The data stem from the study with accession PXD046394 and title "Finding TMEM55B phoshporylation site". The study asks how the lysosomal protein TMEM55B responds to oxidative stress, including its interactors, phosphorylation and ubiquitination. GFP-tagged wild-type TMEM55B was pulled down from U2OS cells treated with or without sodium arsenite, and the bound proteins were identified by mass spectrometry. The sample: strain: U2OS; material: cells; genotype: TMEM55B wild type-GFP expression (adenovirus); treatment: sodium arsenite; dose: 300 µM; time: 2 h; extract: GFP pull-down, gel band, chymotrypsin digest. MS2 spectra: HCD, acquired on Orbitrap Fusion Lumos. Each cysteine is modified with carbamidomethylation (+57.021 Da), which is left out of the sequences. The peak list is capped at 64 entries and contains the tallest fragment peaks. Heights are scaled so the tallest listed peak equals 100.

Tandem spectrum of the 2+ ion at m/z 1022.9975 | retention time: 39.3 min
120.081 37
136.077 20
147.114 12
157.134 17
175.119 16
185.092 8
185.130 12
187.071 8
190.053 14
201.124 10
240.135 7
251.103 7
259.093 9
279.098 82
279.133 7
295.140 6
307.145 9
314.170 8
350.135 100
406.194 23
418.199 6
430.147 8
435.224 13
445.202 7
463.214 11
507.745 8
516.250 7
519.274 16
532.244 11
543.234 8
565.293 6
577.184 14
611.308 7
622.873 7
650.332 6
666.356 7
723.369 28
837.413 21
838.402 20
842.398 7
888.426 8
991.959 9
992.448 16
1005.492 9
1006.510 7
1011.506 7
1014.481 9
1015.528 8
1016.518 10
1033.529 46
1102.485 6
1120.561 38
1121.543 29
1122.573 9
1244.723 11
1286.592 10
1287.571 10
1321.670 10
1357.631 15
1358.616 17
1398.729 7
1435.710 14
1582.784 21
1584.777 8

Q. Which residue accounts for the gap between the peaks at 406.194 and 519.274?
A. For a gap of 113.080, the match is leucine or isoleucine (L/I), with residue mass 113.084.

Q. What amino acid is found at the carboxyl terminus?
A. Lysine, K.

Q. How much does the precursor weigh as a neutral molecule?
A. 2043.980 Da. Working: subtract the proton mass 1.00728 from the m/z, then multiply by 2.

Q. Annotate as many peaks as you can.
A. 350.135 is b3; 279.098 is b2; 1033.529 is y10; 1120.561 is y11; 120.081 is immonium F; 723.369 is y7; 406.194 is y4; 837.413 is y8; 1582.784 is y15; 136.077 is immonium Y; 157.134 is AI-CO internal; 519.274 is y5; 1435.710 is y14; 435.224 is a4; 185.130 is AI internal; 147.114 is y1; 463.214 is b4; 201.124 is SL internal; 1016.518 is y10-NH3; 1014.481 is prec-NH3^2+; 1015.528 is y10-H2O; 185.092 is SP internal; 187.071 is DA internal; 251.103 is a2; 666.356 is y6; 445.202 is b4-H2O

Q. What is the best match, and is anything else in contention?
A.
1. YDAIFDSLSPVNGFLSGDK (confidence 0.99)

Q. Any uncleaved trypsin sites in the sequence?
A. It has none.